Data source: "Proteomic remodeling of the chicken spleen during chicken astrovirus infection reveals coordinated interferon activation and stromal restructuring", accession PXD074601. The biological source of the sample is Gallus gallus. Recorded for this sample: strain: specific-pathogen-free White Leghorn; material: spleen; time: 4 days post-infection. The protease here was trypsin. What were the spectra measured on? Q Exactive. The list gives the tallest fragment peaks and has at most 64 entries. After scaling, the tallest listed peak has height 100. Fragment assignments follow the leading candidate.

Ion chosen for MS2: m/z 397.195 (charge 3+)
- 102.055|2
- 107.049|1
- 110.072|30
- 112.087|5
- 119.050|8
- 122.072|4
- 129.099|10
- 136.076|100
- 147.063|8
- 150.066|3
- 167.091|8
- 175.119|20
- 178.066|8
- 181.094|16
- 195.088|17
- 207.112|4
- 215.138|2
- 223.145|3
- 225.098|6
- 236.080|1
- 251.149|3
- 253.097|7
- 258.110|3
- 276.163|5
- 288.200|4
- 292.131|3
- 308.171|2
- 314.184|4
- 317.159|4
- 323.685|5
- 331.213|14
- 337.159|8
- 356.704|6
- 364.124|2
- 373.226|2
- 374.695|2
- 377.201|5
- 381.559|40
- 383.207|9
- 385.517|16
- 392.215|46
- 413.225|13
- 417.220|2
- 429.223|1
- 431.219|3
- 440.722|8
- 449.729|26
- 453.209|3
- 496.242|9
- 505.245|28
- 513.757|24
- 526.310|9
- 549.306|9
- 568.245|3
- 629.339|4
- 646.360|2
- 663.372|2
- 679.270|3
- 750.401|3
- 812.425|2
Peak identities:
ion	m/z
y1 +R	175.119
y5	646.360
y5++	323.685
y6++ +H	392.215
y7++ +D	449.729
y8++ +Q	513.757
b2 +YQ	292.131
y3-NH3	429.223
y5-NH3	629.339
y6-H2O++	383.207
y7-H2O++	440.722
y8-NH3++	505.245
int HS	225.098
int DHSL	453.209
immonium H	110.072
immonium R-NH3	112.087
immonium Y	136.076
Match: YQDHSLDRR
Probability: 99%
Modifications: none
Formula: C49H76N18O17
Explained intensity: 53%
Precursor neutral mass: 1188.563 Da
Residues whose order the peaks leave open: S5-R8
Looks chimeric with: GHLESHLHTR (3+, m/z 396.21): b2 195.088, b3 308.171, y3 413.225, y4 526.310, y5 663.372, y6 750.401